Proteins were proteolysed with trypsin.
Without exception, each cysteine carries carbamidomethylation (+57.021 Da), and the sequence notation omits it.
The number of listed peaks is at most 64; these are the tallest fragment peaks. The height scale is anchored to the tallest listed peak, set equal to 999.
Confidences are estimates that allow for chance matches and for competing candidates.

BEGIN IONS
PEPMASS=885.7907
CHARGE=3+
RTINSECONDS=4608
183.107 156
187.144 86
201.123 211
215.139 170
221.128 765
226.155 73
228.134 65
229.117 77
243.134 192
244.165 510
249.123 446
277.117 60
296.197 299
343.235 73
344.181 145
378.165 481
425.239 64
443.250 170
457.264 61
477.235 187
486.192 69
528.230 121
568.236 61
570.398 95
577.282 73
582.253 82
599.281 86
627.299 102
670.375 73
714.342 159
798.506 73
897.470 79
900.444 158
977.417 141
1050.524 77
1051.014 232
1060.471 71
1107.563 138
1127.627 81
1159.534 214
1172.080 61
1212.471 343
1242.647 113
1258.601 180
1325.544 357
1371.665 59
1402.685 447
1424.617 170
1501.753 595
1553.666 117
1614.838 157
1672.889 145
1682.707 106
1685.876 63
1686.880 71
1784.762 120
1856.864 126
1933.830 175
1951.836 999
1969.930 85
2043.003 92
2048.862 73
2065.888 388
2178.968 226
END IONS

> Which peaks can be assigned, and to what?
244.165  y(2)+
343.235  y(3)+
570.398  y(5)+
798.506  y(7)+
1127.627  y(10)+
1242.647  y(11)+
1402.685  y(12)+
1501.753  y(13)+
1614.838  y(14)+
1685.876  y(15)+
2043.003  y(19)+
1050.524  y(20)++
201.123  b(2)+
443.250  b(4)+
670.375  b(7)+
226.155  y(2)-H2O+
296.197  b(3)-H2O+
425.239  b(4)-H2O+
228.134  internal LGG
344.181  internal TLE
457.264  internal TLEL
1686.880  y(15)+ M+1

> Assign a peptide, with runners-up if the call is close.
VTLELGGNDAAIVCDDVDLDKVVPK (confidence 99%)

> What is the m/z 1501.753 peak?
m/z 1501.753 represents y(13)+, namely the last 13 residues (VCDDVDLDKVVPK), charge 1+.

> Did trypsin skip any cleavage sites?
1, C-terminal to K21.

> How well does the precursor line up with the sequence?
Error in ppm: +1.1 (calculated m/z 885.7897).

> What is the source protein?
aldehyde dehydrogenase (NAD(+)) (SMACR_07270, A0A8S8ZUA3), residues 247 to 271.